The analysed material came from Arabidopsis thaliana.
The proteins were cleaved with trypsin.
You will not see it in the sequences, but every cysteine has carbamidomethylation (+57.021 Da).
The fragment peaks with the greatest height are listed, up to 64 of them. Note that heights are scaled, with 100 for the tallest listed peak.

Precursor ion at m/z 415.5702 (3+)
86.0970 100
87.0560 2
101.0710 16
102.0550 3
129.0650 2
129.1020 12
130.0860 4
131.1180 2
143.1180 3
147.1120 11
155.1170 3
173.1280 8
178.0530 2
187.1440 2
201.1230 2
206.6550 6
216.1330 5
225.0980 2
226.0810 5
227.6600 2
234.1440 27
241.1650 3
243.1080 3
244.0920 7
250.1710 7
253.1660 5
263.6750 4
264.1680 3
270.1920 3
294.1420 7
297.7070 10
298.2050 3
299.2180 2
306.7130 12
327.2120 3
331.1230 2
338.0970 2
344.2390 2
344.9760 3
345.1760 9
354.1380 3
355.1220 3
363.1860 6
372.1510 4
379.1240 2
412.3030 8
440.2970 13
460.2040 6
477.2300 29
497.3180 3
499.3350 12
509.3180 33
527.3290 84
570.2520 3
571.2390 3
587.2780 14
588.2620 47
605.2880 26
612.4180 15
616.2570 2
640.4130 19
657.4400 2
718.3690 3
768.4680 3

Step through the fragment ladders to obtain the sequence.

Precursor m/z 415.5702 at 3+ works out to 1243.689 Da neutral mass.

The y-ion series, read from the C-terminus, with a start of 19.018 (water plus a proton):
y1 147.1120: +128.0942 = K
y2 234.1440: +87.0320 = S
y3 363.1860: +129.0420 = E
y4 477.2300: +114.0440 = N
y5 605.2880: +128.0580 = Q
y6 718.3690: +113.0810 = L/I
Spacing between the final y ion and MH+: 526.33 = an unassigned stretch

Series: b; read from: N-terminus; start: a proton (1.007):
b2 270.1920: +269.1847 = a gap that fits L/I + R (order open)
b3 327.2120: +57.0200 = G
b4 440.2970: +113.0850 = L/I
b5 527.3290: +87.0320 = S
b6 640.4130: +113.0840 = L/I
b7 768.4680: +128.0550 = Q

Partial sequence: [gap 269.1847]GLSLQNESK. Each L may be isoleucine.

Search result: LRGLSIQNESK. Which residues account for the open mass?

LR accounts for the 269.1847 gap (calc. 269.185).
Its calculated mass is 1243.688 Da, and the precursor gives 1243.689.

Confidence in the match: 0.99
Peaks accounted for: 147.1120 = y1, 234.1440 = y2, 363.1860 = y3, 477.2300 = y4, 605.2880 = y5, 718.3690 = y6, 270.1920 = b2, 327.2120 = b3, 440.2970 = b4, 527.3290 = b5, 264.1680 = b5^2+, 640.4130 = b6, 768.4680 = b7, 129.1020 = y1-18, 130.0860 = y1-17, 216.1330 = y2-18, 345.1760 = y3-18, 460.2040 = y4-17, 587.2780 = y5-18, 588.2620 = y5-17, 294.1420 = y5-18^2+, 253.1660 = b2-17, 509.3180 = b5-18, 299.2180 = a3, 412.3030 = a4, 499.3350 = a5, 612.4180 = a6, 173.1280 = int(LS-28), 201.1230 = int(LS), 226.0810 = int(NE-18), 243.1080 = int(QN), 244.0920 = int(NE), 331.1230 = int(NES), 354.1380 = int(QNE-18), 372.1510 = int(QNE), 86.0970 = L/I immonium, 87.0560 = N immonium, 101.0710 = Q immonium, 102.0550 = E immonium